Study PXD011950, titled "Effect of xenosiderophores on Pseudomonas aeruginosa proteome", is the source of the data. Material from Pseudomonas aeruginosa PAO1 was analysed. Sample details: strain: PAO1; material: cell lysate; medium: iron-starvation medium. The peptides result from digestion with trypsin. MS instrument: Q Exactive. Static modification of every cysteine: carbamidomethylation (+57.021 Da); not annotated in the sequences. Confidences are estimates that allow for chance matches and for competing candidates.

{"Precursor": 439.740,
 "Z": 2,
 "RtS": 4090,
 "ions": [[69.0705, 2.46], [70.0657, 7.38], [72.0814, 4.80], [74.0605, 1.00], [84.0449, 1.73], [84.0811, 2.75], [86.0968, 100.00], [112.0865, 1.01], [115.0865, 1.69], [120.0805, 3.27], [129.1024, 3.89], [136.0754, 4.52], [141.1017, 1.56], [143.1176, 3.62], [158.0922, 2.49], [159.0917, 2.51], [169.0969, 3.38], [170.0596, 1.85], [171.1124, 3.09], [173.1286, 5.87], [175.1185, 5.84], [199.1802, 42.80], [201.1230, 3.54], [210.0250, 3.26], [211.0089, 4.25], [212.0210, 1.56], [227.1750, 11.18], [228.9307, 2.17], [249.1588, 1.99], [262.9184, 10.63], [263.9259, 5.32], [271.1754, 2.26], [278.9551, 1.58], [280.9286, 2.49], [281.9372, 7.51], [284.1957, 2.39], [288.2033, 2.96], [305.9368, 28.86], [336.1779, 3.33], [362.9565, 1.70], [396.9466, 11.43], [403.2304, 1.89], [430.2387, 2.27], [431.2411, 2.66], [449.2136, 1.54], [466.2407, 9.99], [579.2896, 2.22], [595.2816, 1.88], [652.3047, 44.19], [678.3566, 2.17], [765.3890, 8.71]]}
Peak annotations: y1 +R (175.1185) | y4 +SGF (466.2407) | y5 +E (595.2816) | y6 +G (652.3047) | y7 +L (765.3890) | b2 +IL (227.1750) | b3 +G (284.1957) | y1-NH3 (158.0922) | y4-NH3 (449.2136) | a2 (199.1802) | internal LG-CO (143.1176) | internal LG (171.1124) | immonium E-H2O (84.0449) | immonium L/I (86.0968) | immonium R-NH3 (112.0865) | immonium F (120.0805)
Possible sequences: {"ILGESGFR": 0.99}
Elemental formula: C39H63N11O12 | Calculated mass: 877.4658 Da | Backbone bonds with an ion: 5 of 7 | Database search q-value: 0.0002 | Protein's organism: Pseudomonas aeruginosa | Residues the ladder does not order: S5-F7